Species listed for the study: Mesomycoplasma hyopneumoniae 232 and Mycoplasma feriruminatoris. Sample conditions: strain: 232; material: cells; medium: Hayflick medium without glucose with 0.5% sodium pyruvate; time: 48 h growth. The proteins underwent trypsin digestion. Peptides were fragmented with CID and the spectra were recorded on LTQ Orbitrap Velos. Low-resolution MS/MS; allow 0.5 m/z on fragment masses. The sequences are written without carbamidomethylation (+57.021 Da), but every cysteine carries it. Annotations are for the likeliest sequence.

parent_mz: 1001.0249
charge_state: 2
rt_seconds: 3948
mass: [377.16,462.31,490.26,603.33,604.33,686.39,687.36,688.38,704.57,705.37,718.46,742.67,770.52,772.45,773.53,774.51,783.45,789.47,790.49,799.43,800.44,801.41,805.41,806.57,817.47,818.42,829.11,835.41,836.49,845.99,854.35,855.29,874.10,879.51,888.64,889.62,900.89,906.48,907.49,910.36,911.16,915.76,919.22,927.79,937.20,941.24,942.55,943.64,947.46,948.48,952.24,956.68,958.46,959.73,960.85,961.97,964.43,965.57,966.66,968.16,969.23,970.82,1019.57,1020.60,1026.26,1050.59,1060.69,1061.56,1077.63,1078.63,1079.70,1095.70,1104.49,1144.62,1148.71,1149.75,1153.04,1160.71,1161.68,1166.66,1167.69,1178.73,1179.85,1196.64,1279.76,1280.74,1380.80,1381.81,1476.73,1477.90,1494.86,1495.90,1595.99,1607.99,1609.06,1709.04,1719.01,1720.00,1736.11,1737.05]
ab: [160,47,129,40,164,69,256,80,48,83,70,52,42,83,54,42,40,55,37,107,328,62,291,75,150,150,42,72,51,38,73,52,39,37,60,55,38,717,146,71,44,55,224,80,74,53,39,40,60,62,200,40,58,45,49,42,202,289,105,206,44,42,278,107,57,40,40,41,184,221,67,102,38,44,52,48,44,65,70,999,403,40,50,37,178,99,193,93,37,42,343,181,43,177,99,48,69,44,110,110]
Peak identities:
* 718.46 = y6
* 805.41 = y7
* 906.48 = y8
* 1019.57 = y9
* 1166.66 = y10
* 1279.76 = y11
* 1380.80 = y12
* 1494.86 = y13
* 1607.99 = y14
* 1736.11 = y15
* 937.20 = y16 2+
* 835.41 = b7
* 1095.70 = b9
* 1196.64 = b10
* 1148.71 = y10-H2O
* 1476.73 = y13-H2O
* 1719.01 = y15-NH3
* 377.16 = b3-NH3
* 490.26 = b4-NH3
* 603.33 = b5-H2O
* 705.37 = b6-NH3
* 817.47 = b7-H2O
* 818.42 = b7-NH3
* 965.57 = b8-NH3
* 1077.63 = b9-H2O
* 1078.63 = b9-NH3
* 1178.73 = b10-H2O
* 604.33 = y5 or b5-NH3
* 806.57 = y7 13C
* 907.49 = y8 13C
* 966.66 = b8-NH3 13C
* 1020.60 = y9 13C
* 1079.70 = b9-NH3 13C
* 1149.75 = y10-H2O 13C
* 1167.69 = y10 13C
* 1280.74 = y11 13C
* 1381.81 = y12 13C
* 1495.90 = y13 13C
* 1609.06 = y14 13C
* 1720.00 = y15-NH3 13C
* 1737.05 = y15 13C
Interpretation: QHQINTIFITSNTNLEK [0.99]
Modified residues: none
Monoisotopic mass: 2000.0327 Da
Observed mass: 2000.035 Da
Order not fixed by the main ion series: N12-K17